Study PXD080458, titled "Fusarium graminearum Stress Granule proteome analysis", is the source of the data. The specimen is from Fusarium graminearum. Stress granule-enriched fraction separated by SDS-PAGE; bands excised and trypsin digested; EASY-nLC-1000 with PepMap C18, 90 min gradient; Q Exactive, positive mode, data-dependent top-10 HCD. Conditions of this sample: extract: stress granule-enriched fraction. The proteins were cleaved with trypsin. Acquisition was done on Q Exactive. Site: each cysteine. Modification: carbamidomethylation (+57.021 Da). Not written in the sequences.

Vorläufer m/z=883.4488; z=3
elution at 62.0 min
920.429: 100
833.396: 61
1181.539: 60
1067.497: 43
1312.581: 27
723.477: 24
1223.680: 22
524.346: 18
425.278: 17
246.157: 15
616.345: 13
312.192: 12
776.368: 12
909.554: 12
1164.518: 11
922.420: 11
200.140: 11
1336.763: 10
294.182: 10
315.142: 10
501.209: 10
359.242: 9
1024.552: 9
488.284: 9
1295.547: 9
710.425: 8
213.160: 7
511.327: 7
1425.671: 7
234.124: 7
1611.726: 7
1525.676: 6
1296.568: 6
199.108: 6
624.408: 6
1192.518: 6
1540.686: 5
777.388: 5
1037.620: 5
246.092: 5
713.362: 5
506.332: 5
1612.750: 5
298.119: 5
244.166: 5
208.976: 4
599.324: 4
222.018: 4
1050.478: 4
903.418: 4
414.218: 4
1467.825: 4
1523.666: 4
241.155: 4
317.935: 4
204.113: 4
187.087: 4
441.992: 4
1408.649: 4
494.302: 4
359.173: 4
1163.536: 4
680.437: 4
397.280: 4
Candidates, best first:
1. AKPTILVWQADLMNFSGCQEIAR: 99%
Modified residues: only the fixed ones
Elemental formula: C117H186N32O34S2
Monoisotopic mass: 2647.3251 Da
Mass error: -0.2 ppm
Bond coverage: 18 of 22
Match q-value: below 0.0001
From protein: Ww domain-containing oxidoreductase (FUG_LOCUS386925, A0A2H3H917)
Protein positions: 105-127
Residues whose order the peaks leave open: A1-K2, P3-I5, A22-R23
Peak identities:
y2+ +AR	246.157
y3+ +I	359.242
y4+ +E	488.284
y5+ +Q	616.345
y6+ +C	776.368
y7+ +G	833.396
y8+ +S	920.429
y9+ +F	1067.497
y10+ +N	1181.539
y11+ +M	1312.581
y12+ +L	1425.671
y13+ +D	1540.686
y14+ +A	1611.726
b2+ +AK	200.140
b5+ +PTI	511.327
b6+ +L	624.408
b7+ +V	723.477
b8+ +W	909.554
b9+ +Q	1037.620
b11+ +AD	1223.680
b12+ +L	1336.763
b13+ +M	1467.825
y5-NH3+	599.324
y9-NH3+	1050.478
y10-H2O+	1163.536
y10-NH3+	1164.518
y11-NH3+	1295.547
y12-NH3+	1408.649
y13-NH3+	1523.666
b5-NH3+	494.302
internal-PT	199.108
internal-LV	213.160
internal-MN	246.092
internal-PTI-H2O	294.182
internal-PTI	312.192
internal-LMN	359.173
internal-VWQ	414.218
internal-PTIL	425.278
internal-WQAD	501.209
internal-PTILV	524.346
internal-PTILVW	710.425